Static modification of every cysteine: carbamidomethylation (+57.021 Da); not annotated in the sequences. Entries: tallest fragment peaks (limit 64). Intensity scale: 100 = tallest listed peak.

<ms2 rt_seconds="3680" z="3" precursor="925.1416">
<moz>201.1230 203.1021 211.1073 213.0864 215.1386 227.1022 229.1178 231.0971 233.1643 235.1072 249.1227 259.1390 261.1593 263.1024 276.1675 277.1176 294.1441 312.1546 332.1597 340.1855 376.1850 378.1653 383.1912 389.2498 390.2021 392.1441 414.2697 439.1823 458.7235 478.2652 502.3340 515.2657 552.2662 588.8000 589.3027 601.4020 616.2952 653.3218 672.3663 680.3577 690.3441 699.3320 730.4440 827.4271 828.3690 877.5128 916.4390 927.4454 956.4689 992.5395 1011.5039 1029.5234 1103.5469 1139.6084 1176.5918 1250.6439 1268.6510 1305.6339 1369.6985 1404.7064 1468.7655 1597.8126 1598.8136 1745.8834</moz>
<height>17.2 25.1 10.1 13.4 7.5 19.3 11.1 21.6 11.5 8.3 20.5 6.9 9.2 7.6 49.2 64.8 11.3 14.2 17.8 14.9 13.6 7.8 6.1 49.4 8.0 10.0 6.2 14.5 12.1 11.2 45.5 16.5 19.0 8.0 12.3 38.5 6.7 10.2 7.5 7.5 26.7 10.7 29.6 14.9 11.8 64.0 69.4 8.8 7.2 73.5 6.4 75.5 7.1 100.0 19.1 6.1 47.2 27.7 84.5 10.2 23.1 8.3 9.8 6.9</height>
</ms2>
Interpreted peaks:
- 201.12: VT internal
- 203.10: b2
- 211.11: EV-H2O internal
- 213.09: PD internal
- 215.14: LT internal
- 227.10: PE internal
- 229.12: EV internal
- 231.10: TE internal
- 233.16: IF-CO internal
- 235.11: FD-CO internal
- 249.12: TF internal
- 259.14: y2-NH3
- 261.16: IF internal
- 263.10: FD internal
- 276.17: y2
- 277.12: FE internal
- 332.16: b3-H2O
- 340.19: PEI internal
- 376.19: FEV internal
- 378.17: TEF internal
- 389.25: y3
- 390.20: EIF internal
- 392.14: EFD internal
- 439.18: PDPE internal
- 458.72: b8^2
- 478.27: b4
- 502.33: y4
- 515.27: b9^2
- 552.27: PDPEI internal
- 588.80: b10^2
- 601.40: y5
- 616.30: PEIFE internal
- 653.32: b11^2
- 690.34: b6
- 699.33: PDPEIF internal
- 730.44: y6
- 877.51: y7
- 916.44: b8
- 992.54: y8
- 1011.50: b9-H2O
- 1029.52: b9
- 1139.61: y9
- 1176.59: b10
- 1250.64: y10-H2O
- 1268.65: y10
- 1305.63: b11
- 1369.70: y11
- 1404.71: b12
- 1468.77: y12
- 1597.81: y13
- 1598.81: y13+i
Matches:
1. TTFKPDPEIFEVTEFDFEVLLTR, probability 0.99
Modified residues: none; Calculated monoisotopic mass: 2772.3898 Da; Precursor mass error: +4.7 ppm; Share of listed intensity explained: 91%; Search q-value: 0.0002; Protein match: DNA gyrase subunit B (gyrB, A3DHZ9); Residues: 172-194; Species: Acetivibrio thermocellus; Observed mass: 2772.403 Da; Residues whose order the peaks leave open: F3-K4, P5-D6, P7-E8, T22-R23

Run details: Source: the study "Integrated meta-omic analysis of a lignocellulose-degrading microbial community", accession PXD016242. Sample conditions: organism: SEM1b microbial consortium (Ruminiclostridium thermocellum, Coprothermobacter proteolyticus, Methanothermobacter thermautotrophicus and others); material: cells from culture; medium: spruce cellulose medium; time: 18 h. Proteolytic enzyme: trypsin. Fragmentation was carried out by HCD, with Q Exactive as the instrument.